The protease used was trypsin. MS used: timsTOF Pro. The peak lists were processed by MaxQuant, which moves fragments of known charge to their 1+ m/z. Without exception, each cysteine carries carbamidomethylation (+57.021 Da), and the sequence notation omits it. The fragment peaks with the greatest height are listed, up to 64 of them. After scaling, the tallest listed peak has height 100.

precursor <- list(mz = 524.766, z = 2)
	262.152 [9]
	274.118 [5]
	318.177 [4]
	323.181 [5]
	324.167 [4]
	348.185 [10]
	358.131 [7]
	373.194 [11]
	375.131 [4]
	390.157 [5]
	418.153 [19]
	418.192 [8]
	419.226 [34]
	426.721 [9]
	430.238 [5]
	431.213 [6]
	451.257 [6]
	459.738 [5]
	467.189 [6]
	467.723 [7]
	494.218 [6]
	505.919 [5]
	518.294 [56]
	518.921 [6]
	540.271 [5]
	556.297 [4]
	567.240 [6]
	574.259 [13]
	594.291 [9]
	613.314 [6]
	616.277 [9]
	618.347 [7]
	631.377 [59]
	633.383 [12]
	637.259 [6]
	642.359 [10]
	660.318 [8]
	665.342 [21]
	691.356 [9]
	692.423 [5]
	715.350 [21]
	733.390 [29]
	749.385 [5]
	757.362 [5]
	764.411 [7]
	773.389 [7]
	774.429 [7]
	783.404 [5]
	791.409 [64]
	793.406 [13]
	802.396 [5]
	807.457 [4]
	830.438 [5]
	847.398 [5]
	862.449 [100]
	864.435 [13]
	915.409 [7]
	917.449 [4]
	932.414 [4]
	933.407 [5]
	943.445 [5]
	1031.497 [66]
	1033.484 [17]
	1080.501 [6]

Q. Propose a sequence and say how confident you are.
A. WACLVAGGSK
Confidence: 99%

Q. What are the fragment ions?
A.
  348.185 y4
  390.157 a3
  418.153 b3
  419.226 y5
  518.294 y6
  631.377 y7
  773.389 y8-H2O
  791.409 y8
  862.449 y9